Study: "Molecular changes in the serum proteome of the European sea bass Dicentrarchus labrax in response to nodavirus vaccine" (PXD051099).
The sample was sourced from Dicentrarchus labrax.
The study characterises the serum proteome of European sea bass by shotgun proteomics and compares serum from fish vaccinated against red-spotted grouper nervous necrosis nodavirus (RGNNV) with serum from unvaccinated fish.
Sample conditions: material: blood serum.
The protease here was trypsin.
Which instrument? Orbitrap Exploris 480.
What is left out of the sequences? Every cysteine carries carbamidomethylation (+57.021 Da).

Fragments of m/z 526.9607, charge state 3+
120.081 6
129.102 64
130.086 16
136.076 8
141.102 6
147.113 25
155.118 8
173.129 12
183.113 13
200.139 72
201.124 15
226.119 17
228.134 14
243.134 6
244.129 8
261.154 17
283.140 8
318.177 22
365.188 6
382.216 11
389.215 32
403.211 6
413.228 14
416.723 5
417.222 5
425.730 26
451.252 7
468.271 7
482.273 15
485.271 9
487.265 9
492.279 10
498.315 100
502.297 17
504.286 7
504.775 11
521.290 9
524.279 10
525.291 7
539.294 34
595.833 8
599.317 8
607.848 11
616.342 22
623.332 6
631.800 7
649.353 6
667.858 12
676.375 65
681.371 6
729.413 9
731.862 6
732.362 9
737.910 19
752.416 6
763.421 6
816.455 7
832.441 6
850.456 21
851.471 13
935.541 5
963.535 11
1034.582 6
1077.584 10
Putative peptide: NLHRLESLNLAGNK (confident)
Chemical formula: C67H115N23O21
Theoretical neutral mass: 1577.8638 Da
Species: Dicentrarchus labrax
Observed mass: 1577.860 Da
Order not fixed by the main ion series: N1-L2, L5-E6
Peaks accounted for: 147.11 = y1 +K; 261.15 = y2 +N; 318.18 = y3 +G; 389.22 = y4 +A; 502.30 = y5 +L; 616.34 = y6 +N; 816.46 = y8 +SL; 607.85 = y11²⁺ +RLE; 676.38 = y12²⁺ +H; 451.25 = y12³⁺; 228.13 = b2 +NL; 365.19 = b3 +H; 521.29 = b4 +R; 763.42 = b6 +LE; 382.22 = b6²⁺; 850.46 = b7 +S; 425.73 = b7²⁺; 963.54 = b8 +L; 482.27 = b8²⁺; 1077.58 = b9 +N; 539.29 = b9²⁺; 595.83 = b10²⁺ +L; 129.10 = y1-H2O; 130.09 = y1-NH3; 244.13 = y2-NH3; 485.27 = y5-NH3; 599.32 = y6-NH3; 667.86 = y12-NH3²⁺; 832.44 = b7-H2O; 416.72 = b7-H2O²⁺; 417.22 = b7-NH3²⁺; 200.14 = a2; 935.54 = a8; 173.13 = SL-CO internal; 183.11 = SL-H2O internal; 201.12 = SL internal; 243.13 = LE internal